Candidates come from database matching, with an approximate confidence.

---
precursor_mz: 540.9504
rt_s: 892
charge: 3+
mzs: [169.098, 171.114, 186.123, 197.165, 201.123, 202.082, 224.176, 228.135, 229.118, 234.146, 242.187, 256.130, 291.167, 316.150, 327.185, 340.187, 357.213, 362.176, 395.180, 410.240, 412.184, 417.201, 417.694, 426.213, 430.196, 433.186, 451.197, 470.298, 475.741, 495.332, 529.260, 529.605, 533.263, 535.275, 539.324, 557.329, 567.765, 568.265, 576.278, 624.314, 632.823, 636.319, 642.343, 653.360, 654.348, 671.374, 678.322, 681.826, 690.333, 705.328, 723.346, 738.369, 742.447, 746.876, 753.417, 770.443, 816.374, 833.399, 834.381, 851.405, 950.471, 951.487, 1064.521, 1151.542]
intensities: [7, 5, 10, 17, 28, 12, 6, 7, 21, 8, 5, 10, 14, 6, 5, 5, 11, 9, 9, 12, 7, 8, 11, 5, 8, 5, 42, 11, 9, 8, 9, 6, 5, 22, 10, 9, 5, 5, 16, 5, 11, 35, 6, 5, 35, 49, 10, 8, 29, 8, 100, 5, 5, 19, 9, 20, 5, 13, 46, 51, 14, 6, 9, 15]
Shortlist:
1. KLDLSNVQSK[Carbamidomethyl]C[Carbamidomethyl]GSK (prob. 0.90)
Modifications: carbamidomethylation on K10 and carbamidomethylation on C11
Elemental formula: C66H117N21O24S
Share of listed intensity explained: 85%
Cleavages seen: 12 of 13
Taxon: Homo sapiens
Order not shown by the fragments: S13-K14
Peak identities:
- internal LS, 201.12
- internal SN, 202.08
- b2-H2O, 224.18
- internal VQ, 228.14
- internal LD, 229.12
- y2, 234.15
- b2, 242.19
- y3, 291.17
- internal DLS, 316.15
- b6-H2O^2, 327.19
- b3-NH3, 340.19
- b3, 357.21
- y6^2, 362.18
- y7-H2O^2, 417.20
- y7-NH3^2, 417.69
- internal DLSN, 430.20
- y4-H2O, 433.19
- y4, 451.20
- b4, 470.30
- y8^2, 475.74
- parent-NH3^3, 535.28
- b5-H2O, 539.32
- b5, 557.33
- y10-NH3^2, 567.77
- y10-NH3^2 13C, 568.27
- y10^2, 576.28
- y11-NH3^2, 624.31
- y11^2, 632.82
- y5, 636.32
- b6-H2O, 653.36
- b6-NH3, 654.35
- b6, 671.37
- y12-NH3^2, 681.83
- y12^2, 690.33
- y6-H2O, 705.33
- y6, 723.35
- y13-NH3^2, 738.37
- a7, 742.45
- y13^2, 746.88
- b7-NH3, 753.42
- b7, 770.44
- y7-H2O, 833.40
- y7-NH3, 834.38
- y7, 851.41
- y8, 950.47
- y9, 1064.52
- y10, 1151.54

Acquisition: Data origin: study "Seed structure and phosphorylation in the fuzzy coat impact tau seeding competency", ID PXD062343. Biological source: Homo sapiens. Conditions of this sample: treatment: GSK3 beta + SAPK4 (MAPK13) + CK1 delta kinases. The sample was digested using trypsin. Data were collected with HCD fragmentation on Orbitrap Exploris 480.